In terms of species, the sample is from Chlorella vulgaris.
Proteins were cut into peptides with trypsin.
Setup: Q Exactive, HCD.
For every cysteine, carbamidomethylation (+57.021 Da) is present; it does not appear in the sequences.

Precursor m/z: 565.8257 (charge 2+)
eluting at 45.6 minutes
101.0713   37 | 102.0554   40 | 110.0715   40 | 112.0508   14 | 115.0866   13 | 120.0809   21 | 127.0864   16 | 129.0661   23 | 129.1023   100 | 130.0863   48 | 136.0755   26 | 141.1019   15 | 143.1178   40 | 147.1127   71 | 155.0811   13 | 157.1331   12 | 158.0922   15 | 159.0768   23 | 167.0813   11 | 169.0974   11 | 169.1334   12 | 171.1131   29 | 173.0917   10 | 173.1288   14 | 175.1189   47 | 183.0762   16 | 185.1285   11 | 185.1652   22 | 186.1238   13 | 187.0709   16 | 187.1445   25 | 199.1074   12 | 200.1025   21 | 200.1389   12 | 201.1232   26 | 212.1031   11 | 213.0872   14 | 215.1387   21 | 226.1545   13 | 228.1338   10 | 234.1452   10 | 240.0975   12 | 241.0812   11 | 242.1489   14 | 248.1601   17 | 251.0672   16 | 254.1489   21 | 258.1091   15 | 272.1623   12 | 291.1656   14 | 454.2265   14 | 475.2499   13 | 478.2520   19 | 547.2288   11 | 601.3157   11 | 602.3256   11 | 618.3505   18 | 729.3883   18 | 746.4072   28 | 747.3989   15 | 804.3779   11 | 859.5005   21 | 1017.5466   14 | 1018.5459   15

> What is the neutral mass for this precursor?
Evaluating 2 × (m/z − 1.00728) gives 1129.637 Da.

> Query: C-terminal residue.
Lysine (K)

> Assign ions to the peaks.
[(147.1127, "y1 +K"), (618.3505, "y5"), (746.4072, "y6 +Q"), (859.5005, "y7 +L"), (1017.5466, "y9 +GT"), (171.1131, "b2 +LG"), (272.1623, "b3 +T"), (129.1023, "y1-H2O"), (130.0863, "y1-NH3"), (601.3157, "y5-NH3"), (729.3883, "y6-NH3"), (254.1489, "b3-H2O"), (143.1178, "a2"), (101.0713, "imm Q"), (102.0554, "imm E"), (1018.5459, "y9 13C")]

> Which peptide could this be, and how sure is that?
{"LGTLQQETLK": "near certain"}

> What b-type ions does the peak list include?
b2 and b3.

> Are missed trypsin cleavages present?
None.